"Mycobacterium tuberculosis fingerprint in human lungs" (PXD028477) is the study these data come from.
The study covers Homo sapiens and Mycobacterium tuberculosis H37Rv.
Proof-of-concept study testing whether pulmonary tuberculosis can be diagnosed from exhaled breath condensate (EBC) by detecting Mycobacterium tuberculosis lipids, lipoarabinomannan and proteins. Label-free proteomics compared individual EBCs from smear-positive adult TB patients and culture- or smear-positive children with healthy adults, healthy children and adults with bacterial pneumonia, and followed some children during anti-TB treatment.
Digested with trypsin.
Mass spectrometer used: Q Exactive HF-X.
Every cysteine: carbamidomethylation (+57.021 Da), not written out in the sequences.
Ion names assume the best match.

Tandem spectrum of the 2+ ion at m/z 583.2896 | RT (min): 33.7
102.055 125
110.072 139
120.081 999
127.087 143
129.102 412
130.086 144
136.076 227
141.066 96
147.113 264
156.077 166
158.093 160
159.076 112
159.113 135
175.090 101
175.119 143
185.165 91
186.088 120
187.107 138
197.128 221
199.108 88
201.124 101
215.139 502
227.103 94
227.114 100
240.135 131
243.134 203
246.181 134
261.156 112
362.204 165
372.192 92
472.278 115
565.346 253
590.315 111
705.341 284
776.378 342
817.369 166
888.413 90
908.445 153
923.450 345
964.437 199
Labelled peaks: [(147.113, "y1+"), (261.156, "y2+"), (362.204, "y3+"), (590.315, "y5+"), (705.341, "y6+"), (776.378, "y7+"), (923.450, "y8+"), (243.134, "b2+"), (129.102, "y1-H2O+"), (130.086, "y1-NH3+"), (372.192, "b3-H2O+"), (102.055, "a1+"), (215.139, "a2+"), (201.124, "internal-VT"), (120.081, "F immonium")]
Top hit: ELFADEVTNK (near certain, 99%)
Elemental formula: C51H80N12O19
Mass error: -1.4 ppm
Share of listed intensity explained: 54%
Species: Mycobacterium tuberculosis
Neutral mass: 1164.565 Da
Order taken from the database: E1-L2, E6-V7